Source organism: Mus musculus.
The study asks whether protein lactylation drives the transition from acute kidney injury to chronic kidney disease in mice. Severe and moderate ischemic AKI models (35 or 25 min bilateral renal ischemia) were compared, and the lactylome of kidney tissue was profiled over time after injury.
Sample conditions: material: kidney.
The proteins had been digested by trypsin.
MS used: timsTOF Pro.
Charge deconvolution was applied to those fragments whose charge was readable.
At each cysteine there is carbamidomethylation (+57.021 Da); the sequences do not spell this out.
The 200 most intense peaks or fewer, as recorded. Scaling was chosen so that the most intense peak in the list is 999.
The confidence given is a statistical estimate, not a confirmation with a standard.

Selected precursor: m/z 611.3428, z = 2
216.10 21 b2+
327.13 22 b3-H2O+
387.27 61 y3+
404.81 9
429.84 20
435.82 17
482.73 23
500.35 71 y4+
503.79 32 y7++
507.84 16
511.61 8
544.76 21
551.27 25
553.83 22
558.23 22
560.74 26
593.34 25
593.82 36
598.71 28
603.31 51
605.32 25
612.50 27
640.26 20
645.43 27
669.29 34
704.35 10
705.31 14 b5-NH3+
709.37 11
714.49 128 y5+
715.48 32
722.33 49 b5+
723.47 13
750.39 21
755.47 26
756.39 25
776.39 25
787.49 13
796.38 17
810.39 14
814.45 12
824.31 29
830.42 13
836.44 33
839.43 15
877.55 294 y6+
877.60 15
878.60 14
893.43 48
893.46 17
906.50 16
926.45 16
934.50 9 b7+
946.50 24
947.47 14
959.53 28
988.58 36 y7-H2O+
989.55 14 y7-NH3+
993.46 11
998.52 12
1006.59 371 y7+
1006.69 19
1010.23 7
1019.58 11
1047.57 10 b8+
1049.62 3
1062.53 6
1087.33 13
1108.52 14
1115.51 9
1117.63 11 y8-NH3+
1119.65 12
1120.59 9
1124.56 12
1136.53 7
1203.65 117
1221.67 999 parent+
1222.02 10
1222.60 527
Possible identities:
#1 SQEYK(+86.04)IVLR, 0.90
Calculated monoisotopic mass: 1220.6765 Da | Error: -4.4 ppm | Bonds covered: 7 of 8 | Protein match: Sorting nexin-17 (Snx17, Q8BVL3) | Location: 194-202 | Measured neutral mass: 1220.671 Da | Residues whose order the peaks leave open: S1-Q2